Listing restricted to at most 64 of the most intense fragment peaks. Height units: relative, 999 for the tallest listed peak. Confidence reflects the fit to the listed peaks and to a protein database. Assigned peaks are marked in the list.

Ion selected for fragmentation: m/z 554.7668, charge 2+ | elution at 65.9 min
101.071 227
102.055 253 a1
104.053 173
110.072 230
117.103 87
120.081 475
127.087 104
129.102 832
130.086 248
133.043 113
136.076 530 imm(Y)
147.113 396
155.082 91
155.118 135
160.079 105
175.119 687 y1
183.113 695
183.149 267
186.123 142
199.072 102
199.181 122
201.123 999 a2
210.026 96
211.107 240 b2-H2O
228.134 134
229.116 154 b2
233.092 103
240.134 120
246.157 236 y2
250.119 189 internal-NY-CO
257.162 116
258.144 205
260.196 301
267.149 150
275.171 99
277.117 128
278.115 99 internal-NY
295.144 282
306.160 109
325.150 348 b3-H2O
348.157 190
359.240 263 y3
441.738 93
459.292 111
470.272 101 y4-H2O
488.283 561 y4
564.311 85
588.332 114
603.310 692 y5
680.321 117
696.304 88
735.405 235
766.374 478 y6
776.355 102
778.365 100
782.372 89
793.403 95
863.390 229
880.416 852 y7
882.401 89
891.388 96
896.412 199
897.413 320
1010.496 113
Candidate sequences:
#1 EVNYDELAR, 99%
Modifications: none
Calculated monoisotopic mass: 1107.5197 Da
Precursor mass error: -0.5 ppm
Matched intensity: 43%
Protein match: AAA+ ATPase domain-containing protein (DPMN_110236, A0A9D4KC81)
Protein positions: 173-181
Measured neutral mass: 1107.519 Da

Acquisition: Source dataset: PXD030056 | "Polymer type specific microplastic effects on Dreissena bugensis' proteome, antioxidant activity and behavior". The sample under study is from Dreissena rostriformis bugensis. Experimental condition: material: digestive gland. The proteins were cleaved with trypsin. Measurements were performed with Q Exactive HF-X as the instrument.